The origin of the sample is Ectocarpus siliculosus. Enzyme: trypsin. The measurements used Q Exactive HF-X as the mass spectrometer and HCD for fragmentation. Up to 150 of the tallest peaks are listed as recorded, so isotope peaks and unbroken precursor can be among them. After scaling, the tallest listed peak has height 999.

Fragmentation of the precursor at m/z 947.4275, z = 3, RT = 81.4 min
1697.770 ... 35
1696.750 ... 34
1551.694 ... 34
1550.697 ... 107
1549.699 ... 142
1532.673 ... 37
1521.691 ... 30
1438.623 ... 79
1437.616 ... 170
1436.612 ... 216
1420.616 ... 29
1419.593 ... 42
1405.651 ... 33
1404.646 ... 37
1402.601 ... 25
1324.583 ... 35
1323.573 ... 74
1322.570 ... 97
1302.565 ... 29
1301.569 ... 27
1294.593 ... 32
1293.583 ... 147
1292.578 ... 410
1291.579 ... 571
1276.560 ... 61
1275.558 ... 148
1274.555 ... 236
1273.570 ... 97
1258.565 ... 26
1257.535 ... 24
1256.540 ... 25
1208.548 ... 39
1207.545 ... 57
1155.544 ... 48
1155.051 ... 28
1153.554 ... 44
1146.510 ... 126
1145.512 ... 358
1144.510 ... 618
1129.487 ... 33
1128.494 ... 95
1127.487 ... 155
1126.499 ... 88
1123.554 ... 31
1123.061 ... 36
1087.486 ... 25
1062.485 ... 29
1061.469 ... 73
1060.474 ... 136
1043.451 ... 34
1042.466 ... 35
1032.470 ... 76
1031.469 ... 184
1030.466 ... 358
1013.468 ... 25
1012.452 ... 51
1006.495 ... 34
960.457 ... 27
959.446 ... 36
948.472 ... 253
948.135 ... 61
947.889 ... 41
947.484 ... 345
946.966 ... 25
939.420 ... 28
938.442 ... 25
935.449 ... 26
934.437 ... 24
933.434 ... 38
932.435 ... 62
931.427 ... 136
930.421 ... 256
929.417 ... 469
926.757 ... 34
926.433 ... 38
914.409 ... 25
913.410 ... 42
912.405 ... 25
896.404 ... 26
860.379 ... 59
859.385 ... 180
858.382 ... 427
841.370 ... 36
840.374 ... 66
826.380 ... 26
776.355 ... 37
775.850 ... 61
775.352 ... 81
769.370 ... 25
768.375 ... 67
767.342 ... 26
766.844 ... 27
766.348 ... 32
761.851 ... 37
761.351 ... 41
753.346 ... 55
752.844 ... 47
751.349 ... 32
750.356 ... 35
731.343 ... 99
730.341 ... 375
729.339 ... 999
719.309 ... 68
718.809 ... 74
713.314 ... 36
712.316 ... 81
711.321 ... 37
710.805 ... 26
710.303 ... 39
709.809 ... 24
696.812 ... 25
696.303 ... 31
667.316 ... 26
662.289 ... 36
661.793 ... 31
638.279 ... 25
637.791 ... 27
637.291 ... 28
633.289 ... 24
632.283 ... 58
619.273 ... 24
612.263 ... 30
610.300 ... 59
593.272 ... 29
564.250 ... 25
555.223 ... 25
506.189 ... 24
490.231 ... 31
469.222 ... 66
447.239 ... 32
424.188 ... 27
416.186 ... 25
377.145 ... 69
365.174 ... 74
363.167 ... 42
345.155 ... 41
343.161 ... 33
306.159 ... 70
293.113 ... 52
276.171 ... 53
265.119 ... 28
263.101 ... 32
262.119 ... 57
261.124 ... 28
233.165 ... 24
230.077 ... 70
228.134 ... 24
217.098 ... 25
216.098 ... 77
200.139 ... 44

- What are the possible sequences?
  FKGNYGTYEFDNIFNTAEPYYMR
Estimated confidence: very strong, 99%

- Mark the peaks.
  200.139 int. NI-CO
216.098 int. NT
228.134 int. NI
230.077 int. DN
261.124 int. PY
262.119 int. FN
263.101 int. FD
265.119 int. TY
276.171 b2
293.113 int. YE
306.159 y2
343.161 int. DNI
345.155 int. FNT-H2O
363.167 int. FNT
365.174 y5(2+)
377.145 int. FDN
424.188 int. PYY
447.239 b4
469.222 y3
490.231 int. FDNI
506.189 int. EFDN
564.250 y9-NH3(2+)
593.272 b5-NH3
610.300 b5
632.283 y4
633.289 y4+i
637.291 y10-H2O(2+)
637.791 y10-H2O(2+)+i
661.793 b11(2+)
662.289 b11(2+)+i
667.316 b6
709.809 b12-H2O(2+)
710.303 b12-NH3(2+)
710.805 b12-NH3(2+)+i
712.316 y5-NH3
713.314 y5-NH3+i
718.809 b12(2+)
719.309 b12(2+)+i
729.339 y5
730.341 y5+i
731.343 y5+2i
750.356 b7-H2O
751.349 b7-NH3
766.348 b13-H2O(2+)
766.844 b13-H2O(2+)+i
767.342 b13-H2O(2+)+2i
768.375 b7
775.352 b13(2+)
775.850 b13(2+)+i
776.355 b13(2+)+2i
840.374 y6-H2O
858.382 y6
859.385 y6+i
913.410 b8-H2O
914.409 b8-H2O+i
929.417 y7
930.421 y7+i
931.427 y7+2i
932.435 y7+3i
1012.452 y8-H2O
1030.466 y8
1031.469 y8+i
1032.470 y8+2i
1042.466 b9-H2O
1043.451 b9-NH3
1060.474 b9
1061.469 b9+i
1087.486 y17(2+)
1126.499 y9-H2O
1127.487 y9-NH3
1128.494 y9-NH3+i
1144.510 y9
1145.512 y9+i
1146.510 y9+2i
1207.545 b10
1208.548 b10+i
1273.570 y10-H2O
1274.555 y10-NH3
1275.558 y10-NH3+i
1276.560 y10-NH3+2i
1291.579 y10
1292.578 y10+i
1293.583 y10+2i
1294.593 y10+3i
1322.570 b11
1323.573 b11+i
1324.583 b11+2i
1404.646 y11
1405.651 y11+i
1419.593 b12-NH3
1436.612 b12
1437.616 b12+i
1438.623 b12+2i
1532.673 b13-NH3
1549.699 b13
1550.697 b13+i
1551.694 b13+2i
1696.750 b14

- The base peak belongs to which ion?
  The ion observed at m/z 729.339 is y5. It represents the last 5 residues (PYYMR), charge 1+.

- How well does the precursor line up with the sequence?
  Theoretical m/z = 947.4269, thus error = +0.7 ppm.

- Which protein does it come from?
  peptidylprolyl isomerase (Esi_0187_0002, D7FP62), residues 119 to 141.